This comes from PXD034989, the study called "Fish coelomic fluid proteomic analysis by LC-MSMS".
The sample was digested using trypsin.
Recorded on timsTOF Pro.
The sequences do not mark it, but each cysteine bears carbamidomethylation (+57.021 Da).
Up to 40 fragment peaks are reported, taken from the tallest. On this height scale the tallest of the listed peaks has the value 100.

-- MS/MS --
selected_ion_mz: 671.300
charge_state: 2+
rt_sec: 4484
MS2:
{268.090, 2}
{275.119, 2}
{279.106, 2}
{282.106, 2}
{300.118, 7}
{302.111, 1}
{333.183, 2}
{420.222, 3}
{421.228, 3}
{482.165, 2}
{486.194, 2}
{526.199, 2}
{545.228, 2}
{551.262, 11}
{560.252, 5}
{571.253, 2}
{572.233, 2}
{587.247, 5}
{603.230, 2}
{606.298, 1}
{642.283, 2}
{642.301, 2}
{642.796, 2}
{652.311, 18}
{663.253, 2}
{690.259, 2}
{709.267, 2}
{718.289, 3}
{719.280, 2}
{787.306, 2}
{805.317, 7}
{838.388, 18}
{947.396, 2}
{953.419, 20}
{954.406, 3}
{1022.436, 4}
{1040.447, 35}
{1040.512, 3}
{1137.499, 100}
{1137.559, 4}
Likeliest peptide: GFPSDWTMSWK
Estimated confidence: secure
Lower-ranked matches: nothing close
Formula: C63H84N14O17S
Calculated monoisotopic mass: 1340.5860 Da
Share of listed intensity explained: 80%
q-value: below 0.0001
Residues the ladder does not order: G1-F2, S9-K11
Peak identities:
- 282.11: int(PSD-H2O)
- 300.12: int(PSD)
- 302.11: int(DW)
- 420.22: y3+
- 486.19: b5-H2O+
- 551.26: y4+
- 560.25: y9-H2O++
- 587.25: int(PSDWT)
- 652.31: y5+
- 838.39: y6+
- 953.42: y7+
- 1022.44: y8-H2O+
- 1040.45: y8+
- 1137.50: y9+